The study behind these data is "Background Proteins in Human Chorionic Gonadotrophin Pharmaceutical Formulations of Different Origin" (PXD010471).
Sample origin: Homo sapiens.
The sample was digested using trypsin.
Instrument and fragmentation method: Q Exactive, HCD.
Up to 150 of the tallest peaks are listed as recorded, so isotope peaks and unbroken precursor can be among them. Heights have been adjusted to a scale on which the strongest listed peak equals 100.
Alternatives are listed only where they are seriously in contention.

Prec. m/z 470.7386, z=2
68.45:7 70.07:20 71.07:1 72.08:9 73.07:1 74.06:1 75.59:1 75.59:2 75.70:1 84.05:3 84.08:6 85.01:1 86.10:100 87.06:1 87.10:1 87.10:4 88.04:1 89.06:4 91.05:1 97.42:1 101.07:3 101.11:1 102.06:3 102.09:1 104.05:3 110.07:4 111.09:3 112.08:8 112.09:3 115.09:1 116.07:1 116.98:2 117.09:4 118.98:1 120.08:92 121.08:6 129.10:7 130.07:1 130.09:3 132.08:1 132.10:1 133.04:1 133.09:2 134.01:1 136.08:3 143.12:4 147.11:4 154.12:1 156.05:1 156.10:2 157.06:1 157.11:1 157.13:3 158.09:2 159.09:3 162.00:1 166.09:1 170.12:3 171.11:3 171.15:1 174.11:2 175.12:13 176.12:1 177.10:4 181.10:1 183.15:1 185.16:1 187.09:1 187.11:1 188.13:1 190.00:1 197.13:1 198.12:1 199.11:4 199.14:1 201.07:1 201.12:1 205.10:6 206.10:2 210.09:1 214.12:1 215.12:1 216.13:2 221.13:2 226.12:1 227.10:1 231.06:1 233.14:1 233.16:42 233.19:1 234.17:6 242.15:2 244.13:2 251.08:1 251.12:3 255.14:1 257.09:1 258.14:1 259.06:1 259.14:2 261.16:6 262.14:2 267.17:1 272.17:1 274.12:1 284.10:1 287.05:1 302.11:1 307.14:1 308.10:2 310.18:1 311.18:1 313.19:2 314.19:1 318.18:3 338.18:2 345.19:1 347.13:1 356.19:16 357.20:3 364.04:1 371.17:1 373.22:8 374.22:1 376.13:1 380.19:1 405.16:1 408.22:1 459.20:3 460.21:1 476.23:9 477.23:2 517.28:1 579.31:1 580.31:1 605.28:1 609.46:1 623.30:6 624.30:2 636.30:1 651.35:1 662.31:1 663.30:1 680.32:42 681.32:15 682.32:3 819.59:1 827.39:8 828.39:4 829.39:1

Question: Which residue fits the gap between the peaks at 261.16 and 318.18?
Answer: Gap: 57.02 | Match: glycine (G) | Residue mass: 57.02

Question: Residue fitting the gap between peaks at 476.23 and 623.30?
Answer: Observed 147.07, residue mass 147.07, matched to phenylalanine (F).

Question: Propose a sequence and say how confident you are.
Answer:
1. LFGFCPTR | 99%

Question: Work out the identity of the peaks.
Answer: y1 175.12, y3 373.22, y4 476.23, y5 623.30, y6 680.32, y7 827.39, b2 261.16, b3 318.18, y1-H2O 157.11, y1-NH3 158.09, y2-NH3 259.14, y3-NH3 356.19, y4-NH3 459.20, y5-H2O 605.28, y6-H2O 662.31, y6-NH3 663.30, a2 233.16, PT-CO internal 171.11, FG-CO internal 177.10, PT-H2O internal 181.10, PT internal 199.11, CP internal 201.07, FG internal 205.10, FC internal 251.08, CPT internal 302.11, GFC internal 308.10, imm. P 70.07, imm. T 74.06, imm. L/I 86.10, imm. R-NH3 112.09, imm. F 120.08, imm. P iso1 71.07, imm. L/I iso1 87.10, imm. F iso1 121.08, y1 iso1 176.12, FG internal iso1 206.10, a2 iso1 234.17, y3-NH3 iso1 357.20, y3 iso1 374.22, y4-NH3 iso1 460.21, y4 iso1 477.23, y5 iso1 624.30, y6 iso1 681.32, y6 iso2 682.32, y7 iso1 828.39, y7 iso2 829.39